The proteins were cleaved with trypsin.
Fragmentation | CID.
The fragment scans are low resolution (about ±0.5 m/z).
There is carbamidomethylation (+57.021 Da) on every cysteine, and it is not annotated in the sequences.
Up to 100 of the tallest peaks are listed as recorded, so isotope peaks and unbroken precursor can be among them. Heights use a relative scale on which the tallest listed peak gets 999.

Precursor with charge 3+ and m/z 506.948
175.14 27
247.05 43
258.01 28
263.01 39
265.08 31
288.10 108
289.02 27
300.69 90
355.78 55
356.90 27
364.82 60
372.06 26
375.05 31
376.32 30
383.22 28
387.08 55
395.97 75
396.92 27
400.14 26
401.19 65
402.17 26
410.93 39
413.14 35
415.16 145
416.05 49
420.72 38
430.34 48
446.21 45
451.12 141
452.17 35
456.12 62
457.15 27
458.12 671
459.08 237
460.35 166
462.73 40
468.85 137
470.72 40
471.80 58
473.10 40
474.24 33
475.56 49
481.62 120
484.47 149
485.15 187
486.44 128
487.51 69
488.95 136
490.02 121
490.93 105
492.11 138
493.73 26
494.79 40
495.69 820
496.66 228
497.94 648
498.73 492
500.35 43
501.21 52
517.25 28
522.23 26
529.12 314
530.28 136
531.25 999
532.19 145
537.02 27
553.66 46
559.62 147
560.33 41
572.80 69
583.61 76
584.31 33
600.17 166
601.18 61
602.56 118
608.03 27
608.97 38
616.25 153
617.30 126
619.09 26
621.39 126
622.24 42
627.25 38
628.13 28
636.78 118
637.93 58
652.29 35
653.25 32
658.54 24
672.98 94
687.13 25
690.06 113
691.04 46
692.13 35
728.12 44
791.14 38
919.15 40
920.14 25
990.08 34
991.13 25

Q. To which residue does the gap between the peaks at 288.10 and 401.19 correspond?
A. It works out to 113.09, which fits leucine or isoleucine (L/I) (residue mass 113.08).

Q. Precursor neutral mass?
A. Mass (neutral) 1517.822 Da, computed as (m/z − 1.00728) × 3.

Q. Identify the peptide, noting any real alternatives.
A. VFQSDITQAAGLLR
Reliability: almost certain

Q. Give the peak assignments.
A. 247.05 (b2+), 288.10 (y2+), 300.69 (y6++), 375.05 (b3+), 401.19 (y3+), 415.16 (y8++), 451.12 (b8-H2O++), 458.12 (y4+), 459.08 (y4+ M+1), 460.35 (b8++), 495.69 (b9++), 529.12 (y5+ or y10++), 531.25 (b10++), 559.62 (b11++), 600.17 (y6+), 601.18 (y6+ M+1), 616.25 (b12++), 636.78 (y12++), 672.98 (b13++), 690.06 (b6+), 691.04 (b6+ M+1), 791.14 (b7+)